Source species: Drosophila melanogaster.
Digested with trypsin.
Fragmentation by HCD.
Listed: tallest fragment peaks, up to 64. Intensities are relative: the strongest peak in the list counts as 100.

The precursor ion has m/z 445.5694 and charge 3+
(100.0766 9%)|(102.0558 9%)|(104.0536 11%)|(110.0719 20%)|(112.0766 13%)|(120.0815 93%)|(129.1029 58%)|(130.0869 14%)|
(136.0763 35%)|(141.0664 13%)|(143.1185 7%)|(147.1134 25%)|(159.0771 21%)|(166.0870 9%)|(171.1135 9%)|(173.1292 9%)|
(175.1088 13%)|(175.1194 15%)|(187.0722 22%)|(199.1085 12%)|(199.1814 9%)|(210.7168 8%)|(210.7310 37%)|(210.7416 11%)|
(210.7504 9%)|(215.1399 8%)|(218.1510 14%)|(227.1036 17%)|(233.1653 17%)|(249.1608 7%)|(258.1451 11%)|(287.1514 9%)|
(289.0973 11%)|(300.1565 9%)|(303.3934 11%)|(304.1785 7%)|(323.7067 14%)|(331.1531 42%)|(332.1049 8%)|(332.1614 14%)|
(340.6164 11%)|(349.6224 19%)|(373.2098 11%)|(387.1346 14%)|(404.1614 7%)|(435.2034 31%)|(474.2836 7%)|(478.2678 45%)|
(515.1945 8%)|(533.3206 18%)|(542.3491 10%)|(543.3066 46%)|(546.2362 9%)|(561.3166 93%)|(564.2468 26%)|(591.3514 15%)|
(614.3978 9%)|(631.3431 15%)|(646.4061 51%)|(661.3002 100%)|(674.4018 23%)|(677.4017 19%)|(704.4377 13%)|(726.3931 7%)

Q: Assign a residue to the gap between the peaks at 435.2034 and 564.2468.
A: Subtraction gives 129.0434, which matches the residue mass of glutamate (E) (129.0426).

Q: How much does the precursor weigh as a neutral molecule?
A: Applying (m/z − 1.00728) × 3 yields 1333.686 Da.

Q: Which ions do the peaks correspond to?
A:
147.1134: y1 +K
435.2034: y3 +C[Carbamidomethyl]Q
564.2468: y4 +E
661.3002: y5 +P
331.1531: y5++
304.1785: b2 +FR
474.2836: b4 +GL
561.3166: b5 +S
674.4018: b6 +I
129.1029: y1-H2O
130.0869: y1-NH3
258.1451: y2-NH3
546.2362: y4-H2O
287.1514: b2-NH3
543.3066: b5-H2O
533.3206: a5
646.4061: a6
143.1185: internal-GL-CO
171.1135: internal-GL
199.1085: internal-PE-CO
227.1036: internal-PE
289.0973: internal-C[Carbamidomethyl]Q
387.1346: internal-PEC[Carbamidomethyl]
515.1945: internal-PEC[Carbamidomethyl]Q
102.0558: immonium E
120.0815: immonium F

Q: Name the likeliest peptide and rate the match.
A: FRGLSIPEC[Carbamidomethyl]QK 99%